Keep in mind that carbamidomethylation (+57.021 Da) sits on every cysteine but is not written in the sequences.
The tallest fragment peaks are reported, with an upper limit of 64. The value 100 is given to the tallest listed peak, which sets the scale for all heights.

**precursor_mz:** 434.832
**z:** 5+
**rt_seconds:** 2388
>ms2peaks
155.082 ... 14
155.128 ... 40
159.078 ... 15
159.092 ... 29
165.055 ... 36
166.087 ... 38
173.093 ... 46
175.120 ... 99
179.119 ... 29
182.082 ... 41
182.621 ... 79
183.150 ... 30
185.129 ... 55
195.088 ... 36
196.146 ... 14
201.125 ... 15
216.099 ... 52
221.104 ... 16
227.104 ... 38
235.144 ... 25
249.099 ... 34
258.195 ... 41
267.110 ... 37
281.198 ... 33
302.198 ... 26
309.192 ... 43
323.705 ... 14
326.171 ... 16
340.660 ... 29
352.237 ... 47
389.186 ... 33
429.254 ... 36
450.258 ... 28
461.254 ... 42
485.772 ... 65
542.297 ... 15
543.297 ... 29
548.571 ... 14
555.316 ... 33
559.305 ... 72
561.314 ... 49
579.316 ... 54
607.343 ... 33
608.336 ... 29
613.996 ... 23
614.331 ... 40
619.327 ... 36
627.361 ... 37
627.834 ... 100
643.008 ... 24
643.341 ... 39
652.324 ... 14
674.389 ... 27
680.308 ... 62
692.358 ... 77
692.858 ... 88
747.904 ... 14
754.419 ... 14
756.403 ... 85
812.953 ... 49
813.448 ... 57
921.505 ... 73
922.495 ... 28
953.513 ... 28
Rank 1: TAASSQLKEHFAQFGHVRR (prob. 99%)
Organism: Homo sapiens
Fragment ions: [(155.082, "b2-H2O"), (173.093, "b2"), (175.120, "y1"), (450.258, "y7++"), (485.772, "y8++"), (542.297, "y13+++"), (559.305, "y9++"), (607.343, "y5-NH3"), (613.996, "y15+++"), (614.331, "y15+++ isotope"), (619.327, "y10-NH3++"), (627.834, "y10++"), (643.008, "y16+++"), (643.341, "y16+++ isotope"), (692.358, "y11++"), (692.858, "y11++ isotope"), (754.419, "y6-NH3"), (756.403, "y12++"), (812.953, "y13++"), (813.448, "y13++ isotope"), (953.513, "y8-NH3")]

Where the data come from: Taxonomy: Homo sapiens. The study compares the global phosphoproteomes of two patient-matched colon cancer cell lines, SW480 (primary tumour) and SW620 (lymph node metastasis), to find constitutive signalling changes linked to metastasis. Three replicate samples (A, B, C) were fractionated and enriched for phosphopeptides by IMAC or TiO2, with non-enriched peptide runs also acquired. Recorded for this sample: material: cultured colon cancer cells; method: Q Exactive LC-MS/MS. Frag. method: HCD.